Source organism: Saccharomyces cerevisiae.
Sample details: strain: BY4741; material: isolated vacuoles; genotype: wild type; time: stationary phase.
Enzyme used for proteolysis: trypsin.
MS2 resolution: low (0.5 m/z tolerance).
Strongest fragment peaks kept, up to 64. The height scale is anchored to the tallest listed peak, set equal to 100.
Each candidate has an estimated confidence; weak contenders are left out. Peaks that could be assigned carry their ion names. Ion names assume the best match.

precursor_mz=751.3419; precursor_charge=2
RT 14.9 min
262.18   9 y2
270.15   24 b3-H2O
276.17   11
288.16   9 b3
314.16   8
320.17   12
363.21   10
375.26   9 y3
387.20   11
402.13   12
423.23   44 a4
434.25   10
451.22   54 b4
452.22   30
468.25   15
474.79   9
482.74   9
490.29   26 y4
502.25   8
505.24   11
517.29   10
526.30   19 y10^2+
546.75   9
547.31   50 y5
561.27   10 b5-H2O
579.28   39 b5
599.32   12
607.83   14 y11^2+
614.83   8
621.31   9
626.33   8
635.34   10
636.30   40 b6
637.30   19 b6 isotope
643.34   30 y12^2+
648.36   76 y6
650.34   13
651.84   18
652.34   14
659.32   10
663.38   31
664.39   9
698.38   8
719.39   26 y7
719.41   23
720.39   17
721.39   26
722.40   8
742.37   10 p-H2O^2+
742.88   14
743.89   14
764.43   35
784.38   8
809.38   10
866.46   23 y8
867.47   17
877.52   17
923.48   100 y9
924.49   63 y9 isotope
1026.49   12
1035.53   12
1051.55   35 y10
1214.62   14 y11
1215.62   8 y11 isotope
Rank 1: DTAYQGFATGDLDK
Posterior probability: 0.99
Modified residues: none
Bonds covered: 11 of 13
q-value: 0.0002
Source protein: Aspartate aminotransferase, cytoplasmic (AAT2, P23542)
Protein positions: 216-229
Observed mass: 1500.669 Da
Cleavage: one end was not made by the enzyme
Stretches of unproven order: D1-T2, D13-K14